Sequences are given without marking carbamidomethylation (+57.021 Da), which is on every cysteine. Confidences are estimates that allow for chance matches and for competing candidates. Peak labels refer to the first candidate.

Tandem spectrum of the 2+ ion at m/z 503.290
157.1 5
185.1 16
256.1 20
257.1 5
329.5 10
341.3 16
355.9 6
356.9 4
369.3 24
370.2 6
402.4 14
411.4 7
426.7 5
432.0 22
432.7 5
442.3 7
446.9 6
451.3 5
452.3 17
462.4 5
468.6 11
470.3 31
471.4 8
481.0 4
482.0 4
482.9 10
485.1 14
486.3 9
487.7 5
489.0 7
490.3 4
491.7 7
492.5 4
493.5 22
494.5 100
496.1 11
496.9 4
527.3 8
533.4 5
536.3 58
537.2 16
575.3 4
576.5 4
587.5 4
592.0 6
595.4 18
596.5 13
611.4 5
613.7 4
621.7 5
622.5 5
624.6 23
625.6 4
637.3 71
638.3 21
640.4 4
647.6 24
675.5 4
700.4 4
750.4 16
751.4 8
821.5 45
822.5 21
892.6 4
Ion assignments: 536.3 = y4 | 637.3 = y5 | 750.4 = y6 | 821.5 = y7 | 892.6 = y8 | 185.1 = b2 | 256.1 = b3 | 369.3 = b4 | 470.3 = b5 | 402.4 = y7-H2O++ | 452.3 = b5-H2O | 341.3 = a4 | 442.3 = a5 | 640.4 = a7 | 494.5 = precursor-H2O++ | 370.2 = b4 M+1 | 471.4 = b5 M+1 | 537.2 = y4 M+1 | 638.3 = y5 M+1 | 751.4 = y6 M+1 | 822.5 = y7 M+1
Best match: LAALTPTYR (prob. 99%)
Modifications: none | Chemical formula: C46H76N12O13 | Bond coverage: 5 of 8 | Observed mass: 1004.565 Da

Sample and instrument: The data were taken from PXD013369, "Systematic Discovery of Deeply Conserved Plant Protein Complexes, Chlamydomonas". The sample derives from Chlamydomonas reinhardtii. Conditions of this sample: run type: fraction series; strain: UTEX 2337 (cell wall-less); material: whole cells; extract: nuclear extract (CelLytic PN kit); method: size exclusion fractionation (BioSep-SEC-s4000), Orbitrap Fusion; fraction: 27. Protease for the digest: trypsin. Fragment m/z values are accurate only to about 0.5.